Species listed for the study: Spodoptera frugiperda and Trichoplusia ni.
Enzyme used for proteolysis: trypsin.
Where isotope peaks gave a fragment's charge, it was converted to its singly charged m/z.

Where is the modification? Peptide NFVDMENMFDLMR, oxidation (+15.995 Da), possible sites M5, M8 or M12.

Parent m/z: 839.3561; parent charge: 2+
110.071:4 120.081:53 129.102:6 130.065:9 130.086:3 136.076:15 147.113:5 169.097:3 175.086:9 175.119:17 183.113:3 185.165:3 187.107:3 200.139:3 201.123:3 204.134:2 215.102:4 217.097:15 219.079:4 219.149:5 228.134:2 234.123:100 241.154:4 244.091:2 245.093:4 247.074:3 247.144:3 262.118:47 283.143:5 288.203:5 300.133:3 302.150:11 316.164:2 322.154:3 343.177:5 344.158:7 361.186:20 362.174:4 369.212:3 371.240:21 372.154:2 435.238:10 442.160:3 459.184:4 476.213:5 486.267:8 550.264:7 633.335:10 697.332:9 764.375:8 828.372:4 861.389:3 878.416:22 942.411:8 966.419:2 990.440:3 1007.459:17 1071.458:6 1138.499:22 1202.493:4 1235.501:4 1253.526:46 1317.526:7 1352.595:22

y3 at 435.238, y4 at 550.264 and y5 at 697.332: consistent with M12, not with M8. Localization to M12 is in line with y3 at 435.238, y5 at 697.332 and y7 at 942.411; localization to M5 is not. It is on M12, making the peptide NFVDMENMFDLM(ox)R.

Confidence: 0.99
Marked peaks: {"Imm-F": 120.081, "y1": 175.119, "int. VD-28": 187.107, "int. VD": 215.102, "int. DM-28": 219.079, "int. FV-28": 219.149, "a2": 234.123, "int. EN": 244.091, "b2-17": 245.093, "int. DM": 247.074, "int. FV": 247.144, "b2": 262.118, "y2": 322.154, "b3-18": 343.177, "b3-17": 344.158, "b3": 361.186, "y3-64": 371.240, "y3": 435.238, "b4-17": 459.184, "b4": 476.213, "y4-64": 486.267, "y4": 550.264, "y5-64": 633.335, "y5": 697.332, "y6-64": 764.375, "y6": 828.372, "y7-64": 878.416, "y7": 942.411, "y8-64": 1007.459, "y8": 1071.458, "y9-64": 1138.499, "y9": 1202.493, "y10-64": 1253.526, "y10": 1317.526, "y11-64": 1352.595}